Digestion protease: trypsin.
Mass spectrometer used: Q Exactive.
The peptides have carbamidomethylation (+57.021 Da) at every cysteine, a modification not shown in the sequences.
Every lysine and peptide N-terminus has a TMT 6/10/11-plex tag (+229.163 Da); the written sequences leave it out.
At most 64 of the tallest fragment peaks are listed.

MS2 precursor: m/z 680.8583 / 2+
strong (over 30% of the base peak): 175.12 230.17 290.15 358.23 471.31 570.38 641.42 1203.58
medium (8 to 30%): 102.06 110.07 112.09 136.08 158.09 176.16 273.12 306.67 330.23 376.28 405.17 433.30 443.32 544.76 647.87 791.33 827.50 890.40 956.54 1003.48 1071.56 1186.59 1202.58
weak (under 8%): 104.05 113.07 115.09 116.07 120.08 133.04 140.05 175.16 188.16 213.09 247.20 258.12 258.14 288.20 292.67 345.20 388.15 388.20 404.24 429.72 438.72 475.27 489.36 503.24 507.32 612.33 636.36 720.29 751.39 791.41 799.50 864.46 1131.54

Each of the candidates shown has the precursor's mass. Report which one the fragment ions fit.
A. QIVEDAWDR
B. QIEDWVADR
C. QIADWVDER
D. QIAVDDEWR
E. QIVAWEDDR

Option E. Matching b and y ions: 10 for A, 8 for B, 6 for C, 8 for D and 15 for E.

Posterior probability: 99%
Annotation: 102.06 [E immonium], 112.09 [R-NH3 immonium], 158.09 [y1-NH3], 175.12 [y1], 230.17 [intact tag], 258.12 [internal AW], 273.12 [y2-NH3], 290.15 [y2], 330.23 [a1], 358.23 [b1], 388.15 [y3-NH3], 405.17 [y3], 443.32 [a2], 471.31 [b2], 570.38 [b3], 641.42 [b4], 720.29 [y5], 791.33 [y6], 799.50 [a5], 827.50 [b5], 890.40 [y7], 956.54 [b6], 1003.48 [y8], 1071.56 [b7], 1186.59 [b8]